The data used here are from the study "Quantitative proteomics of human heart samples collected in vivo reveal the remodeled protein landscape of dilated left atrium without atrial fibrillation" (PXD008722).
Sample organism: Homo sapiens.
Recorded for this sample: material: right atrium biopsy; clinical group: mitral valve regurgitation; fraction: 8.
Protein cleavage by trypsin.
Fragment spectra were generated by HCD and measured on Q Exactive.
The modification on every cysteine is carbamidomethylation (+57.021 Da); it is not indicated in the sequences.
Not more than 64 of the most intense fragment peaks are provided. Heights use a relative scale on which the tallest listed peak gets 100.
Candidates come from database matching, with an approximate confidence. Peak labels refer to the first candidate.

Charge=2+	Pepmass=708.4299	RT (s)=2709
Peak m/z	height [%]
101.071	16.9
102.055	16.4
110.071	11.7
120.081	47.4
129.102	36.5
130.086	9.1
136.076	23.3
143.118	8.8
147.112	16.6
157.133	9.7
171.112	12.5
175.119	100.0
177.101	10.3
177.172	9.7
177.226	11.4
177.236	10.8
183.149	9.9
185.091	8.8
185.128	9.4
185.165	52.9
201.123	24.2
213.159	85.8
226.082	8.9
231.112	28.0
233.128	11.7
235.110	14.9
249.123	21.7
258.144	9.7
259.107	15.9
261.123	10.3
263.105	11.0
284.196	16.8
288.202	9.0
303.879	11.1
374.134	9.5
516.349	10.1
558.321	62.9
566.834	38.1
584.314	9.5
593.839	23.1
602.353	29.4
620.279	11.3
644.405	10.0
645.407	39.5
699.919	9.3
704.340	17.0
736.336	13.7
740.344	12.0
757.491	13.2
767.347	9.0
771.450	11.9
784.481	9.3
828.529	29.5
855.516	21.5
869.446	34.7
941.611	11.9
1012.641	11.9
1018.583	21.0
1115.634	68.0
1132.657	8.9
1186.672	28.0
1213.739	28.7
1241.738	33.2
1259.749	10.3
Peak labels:
F immonium: 120.081
Y immonium: 136.076
int(LA-CO): 157.133
y1: 175.119
int(LA): 185.128
a2: 185.165
b2: 213.159
int(PY-CO): 233.128
int(PY): 261.123
b3: 284.196
y2: 288.202
y9-NH3 2+: 558.321
y9 2+: 566.834
y10-NH3 2+: 593.839
y10 2+: 602.353
y5: 645.407
p-NH3 2+: 699.919
b7: 771.450
y6-NH3: 784.481
y7-NH3: 855.516
y8-NH3: 1018.583
y9-NH3: 1115.634
y9: 1132.657
y10-NH3: 1186.672
a11: 1213.739
b11: 1241.738
Interpretation: VLAPYARPIFLR (0.90)
Monoisotopic mass: 1414.8449 Da
Precursor error: +0.3 ppm
Explained intensity: 60%
Bonds covered: 5 of 11
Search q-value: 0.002
Protein's organism: Homo sapiens
Measured neutral mass: 1414.845 Da
Residues whose order the peaks leave open: V1-L2, P4-R7, P8-F10